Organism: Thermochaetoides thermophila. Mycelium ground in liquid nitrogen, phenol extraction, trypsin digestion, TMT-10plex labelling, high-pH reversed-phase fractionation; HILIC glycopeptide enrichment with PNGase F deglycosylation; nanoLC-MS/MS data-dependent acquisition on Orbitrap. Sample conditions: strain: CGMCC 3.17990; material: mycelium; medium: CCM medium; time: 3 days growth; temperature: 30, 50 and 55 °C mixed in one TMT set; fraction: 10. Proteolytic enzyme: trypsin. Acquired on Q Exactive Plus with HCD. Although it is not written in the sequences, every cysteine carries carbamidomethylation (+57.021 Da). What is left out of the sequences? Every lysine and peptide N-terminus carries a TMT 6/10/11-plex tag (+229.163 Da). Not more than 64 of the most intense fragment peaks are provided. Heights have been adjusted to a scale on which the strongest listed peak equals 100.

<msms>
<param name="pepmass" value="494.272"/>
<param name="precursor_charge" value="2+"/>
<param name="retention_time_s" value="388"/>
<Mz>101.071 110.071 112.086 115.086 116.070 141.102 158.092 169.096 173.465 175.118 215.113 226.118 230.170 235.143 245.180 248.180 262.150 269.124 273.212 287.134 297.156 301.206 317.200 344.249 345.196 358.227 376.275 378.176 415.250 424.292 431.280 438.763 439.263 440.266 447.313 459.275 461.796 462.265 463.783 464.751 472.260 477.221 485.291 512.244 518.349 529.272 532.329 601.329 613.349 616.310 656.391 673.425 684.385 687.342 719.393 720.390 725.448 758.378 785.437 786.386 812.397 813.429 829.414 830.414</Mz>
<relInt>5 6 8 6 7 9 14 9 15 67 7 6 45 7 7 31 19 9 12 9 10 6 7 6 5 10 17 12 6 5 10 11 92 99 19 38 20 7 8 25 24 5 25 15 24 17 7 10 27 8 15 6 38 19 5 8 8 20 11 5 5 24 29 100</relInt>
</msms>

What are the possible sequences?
{"AGTPGAER": "99%"}

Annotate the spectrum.
175.118 y1, 529.272 y5, 687.342 y7, 301.206 b1, 358.227 b2, 459.275 b3, 613.349 b5, 684.385 b6, 813.429 b7, 158.092 y1-NH3, 287.134 y2-NH3, 512.244 y5-NH3, 273.212 a1, 431.280 a3, 656.391 a6, 785.437 a7, 226.118 int PGA, 112.086 Imm-R-NH3, 230.170 intact tag

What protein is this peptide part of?
Glucanase (CTHT_0031000, G0S477, Chaetomium thermophilum), residues 409 to 416.

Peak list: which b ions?
b1, b2, b3, b5, b6 and b7.

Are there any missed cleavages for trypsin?
None were missed.